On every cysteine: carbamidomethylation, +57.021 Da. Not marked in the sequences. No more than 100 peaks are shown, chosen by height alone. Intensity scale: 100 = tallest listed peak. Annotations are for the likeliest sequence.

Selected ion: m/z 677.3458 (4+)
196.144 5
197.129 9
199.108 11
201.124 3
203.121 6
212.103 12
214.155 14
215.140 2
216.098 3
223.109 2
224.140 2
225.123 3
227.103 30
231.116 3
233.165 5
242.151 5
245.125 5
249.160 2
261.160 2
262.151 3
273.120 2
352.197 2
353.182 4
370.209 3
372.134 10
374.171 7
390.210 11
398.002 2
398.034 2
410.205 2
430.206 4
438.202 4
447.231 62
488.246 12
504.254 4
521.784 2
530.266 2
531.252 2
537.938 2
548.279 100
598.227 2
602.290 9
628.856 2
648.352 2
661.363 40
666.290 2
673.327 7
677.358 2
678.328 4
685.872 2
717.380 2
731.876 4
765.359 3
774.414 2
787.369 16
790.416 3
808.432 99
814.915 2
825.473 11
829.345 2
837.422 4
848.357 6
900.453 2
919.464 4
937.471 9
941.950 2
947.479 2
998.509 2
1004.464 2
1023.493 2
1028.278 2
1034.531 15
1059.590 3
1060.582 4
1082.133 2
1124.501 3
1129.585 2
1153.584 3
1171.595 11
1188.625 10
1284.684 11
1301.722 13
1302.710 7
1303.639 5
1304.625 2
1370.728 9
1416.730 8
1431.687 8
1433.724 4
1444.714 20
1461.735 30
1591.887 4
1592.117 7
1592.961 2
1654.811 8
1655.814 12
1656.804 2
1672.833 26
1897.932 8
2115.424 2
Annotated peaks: 262.151 y2 | 390.210 y4 | 447.231 y5 | 548.279 y6 | 661.363 y7 | 808.432 y8 | 937.471 y9 | 1034.531 y10 | 242.151 b2 | 370.209 b3 | 825.473 b6 | 1059.590 b8 | 1188.625 b9 | 1301.722 b10 | 1461.735 b11 | 1672.833 b13 | 1023.493 b16^2 | 245.125 y2-NH3 | 430.206 y5-NH3 | 530.266 y6-H2O | 531.252 y6-NH3 | 790.416 y8-H2O | 919.464 y9-H2O | 224.140 b2-H2O | 225.123 b2-NH3 | 352.197 b3-H2O | 353.182 b3-NH3 | 521.784 b8-NH3^2 | 1171.595 b9-NH3 | 1284.684 b10-NH3 | 1444.714 b11-NH3 | 1654.811 b13-H2O | 1655.814 b13-NH3 | 214.155 a2 | 197.129 internal-IT-H2O | 199.108 internal-PE-CO | 212.103 internal-PN | 215.140 internal-IT | 216.098 internal-TGG | 227.103 internal-PE | 233.165 internal-FI-CO | 261.160 internal-FI | 273.120 internal-GGAS | 372.134 internal-CPN | 374.171 internal-PEF | 438.202 internal-PNPE | 1656.804 b13-NH3 isotope
Candidate peptides:
1. QIQWLRPHEICPNPEFITGGASR, 0.99
Mods: only the fixed ones
Chemical formula: C120H184N36O34S
Precursor mass error: +1.6 ppm
Explained intensity: 76%
Measured neutral mass: 2705.354 Da
Order taken from the database: Q1-I2, W4-R6, P7-H8, P12-N13, G20-A21, S22-R23

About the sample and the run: The origin of the sample is Schistosoma mansoni. enzyme=trypsin.